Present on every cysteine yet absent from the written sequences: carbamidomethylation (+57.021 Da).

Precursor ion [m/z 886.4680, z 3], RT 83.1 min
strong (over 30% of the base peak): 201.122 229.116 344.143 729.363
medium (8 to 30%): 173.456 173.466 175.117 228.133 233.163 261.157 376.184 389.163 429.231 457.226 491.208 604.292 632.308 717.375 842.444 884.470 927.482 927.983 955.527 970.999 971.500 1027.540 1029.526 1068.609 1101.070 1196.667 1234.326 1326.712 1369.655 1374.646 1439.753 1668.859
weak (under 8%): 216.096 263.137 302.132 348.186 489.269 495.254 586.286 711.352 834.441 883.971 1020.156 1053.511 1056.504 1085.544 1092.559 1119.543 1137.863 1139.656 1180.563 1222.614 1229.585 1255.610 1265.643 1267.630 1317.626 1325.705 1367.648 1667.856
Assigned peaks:
m/z 201.122: a2
m/z 228.133: int IN
m/z 229.116: b2
m/z 233.163: int IF-CO
m/z 261.157: int IF
m/z 302.132: int SVD
m/z 344.143: b3
m/z 348.186: y3
m/z 376.184: int DIF
m/z 389.163: int SSVD
m/z 429.231: a4
m/z 457.226: b4
m/z 489.269: int LDIF
m/z 495.254: y4
m/z 586.286: b5-H2O
m/z 604.292: b5
m/z 632.308: y5
m/z 711.352: y6-H2O
m/z 717.375: b6
m/z 729.363: y6
m/z 834.441: y15++
m/z 842.444: y7
m/z 883.971: y16++
m/z 884.470: y16++ 13C
m/z 927.482: y17++
m/z 927.983: y17++ 13C
m/z 955.527: y8
m/z 970.999: y18++
m/z 971.500: y18++ 13C
m/z 1027.540: y19++
m/z 1068.609: y9
m/z 1092.559: y20-NH3++
m/z 1101.070: y20++
m/z 1139.656: y10
m/z 1196.667: y11
m/z 1325.705: y12
m/z 1326.712: y12 13C
m/z 1439.753: y13
m/z 1667.856: y15
m/z 1668.859: y15 13C
Proposed peptide: DLDIFLSSVDINEGALLLPHFNSK [almost certain]
Modified residues: none; Formula: C121H189N29O38; Calculated mass: 2656.3748 Da; Mass error: +2.8 ppm; Intensity explained: 79%; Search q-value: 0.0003; Precursor neutral mass: 2656.382 Da; Order not shown by the fragments: D1-L2, D10-I11, N22-K24

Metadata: Sample conditions: organism: mouse gut microbiome with Escherichia coli spike-in; material: feces peptides spiked with E. coli peptides; treatment: 13C-labeled E. coli peptide spike-in; dose: 50 atom% 13C. Enzyme: trypsin. Acquired on Orbitrap Fusion with HCD.